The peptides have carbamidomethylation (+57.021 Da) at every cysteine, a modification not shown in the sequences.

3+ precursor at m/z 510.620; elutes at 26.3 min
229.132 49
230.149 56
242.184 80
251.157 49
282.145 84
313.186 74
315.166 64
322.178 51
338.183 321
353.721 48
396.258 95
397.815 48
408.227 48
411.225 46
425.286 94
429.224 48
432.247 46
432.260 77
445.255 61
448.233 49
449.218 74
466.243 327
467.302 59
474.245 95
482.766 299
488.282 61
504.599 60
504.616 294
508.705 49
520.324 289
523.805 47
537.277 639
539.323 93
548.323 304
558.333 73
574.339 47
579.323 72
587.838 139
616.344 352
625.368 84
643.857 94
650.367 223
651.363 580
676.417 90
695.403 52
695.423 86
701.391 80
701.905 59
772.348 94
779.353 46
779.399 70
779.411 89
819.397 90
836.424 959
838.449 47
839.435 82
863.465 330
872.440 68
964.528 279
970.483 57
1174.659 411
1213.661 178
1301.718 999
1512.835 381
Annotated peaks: 338.183 y2, 466.243 y3, 537.277 y4, 650.367 y5, 779.399 y6, 836.424 y7, 964.528 y8, 482.766 y8++, 1174.659 y10, 587.838 y10++, 616.344 y11++, 701.391 y13++, 448.233 y3-H2O, 449.218 y3-NH3, 819.397 y7-NH3, 474.245 y8-NH3++, 579.323 y10-NH3++, 1213.661 y11-H2O, 282.145 b3-NH3, 548.323 b6-H2O, 676.417 b7-H2O, 863.465 b9-NH3, 488.282 b10-H2O++, 523.805 b11-H2O++, 504.616 p-H2O+++, 313.186 LAQ internal, 315.166 KGE internal, 396.258 GPIK internal
Suggested sequence: QVAGPIKGELAQYR (0.99)
Mods: none; Molecular formula: C68H112N20O20; Monoisotopic mass: 1528.8362 Da; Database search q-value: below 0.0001; Protein match: ATP synthase subunit alpha (atpA, B8H5I2); Organism: Caulobacter vibrioides; Order not shown by the fragments: V2-A3, P5-I6, Y13-R14

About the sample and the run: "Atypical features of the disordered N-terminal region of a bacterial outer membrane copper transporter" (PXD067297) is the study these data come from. The sample comes from Caulobacter vibrioides NA1000. The sample: strain: NA1000; medium: PYE. Enzyme used for proteolysis: trypsin. These spectra were measured on timsTOF Pro.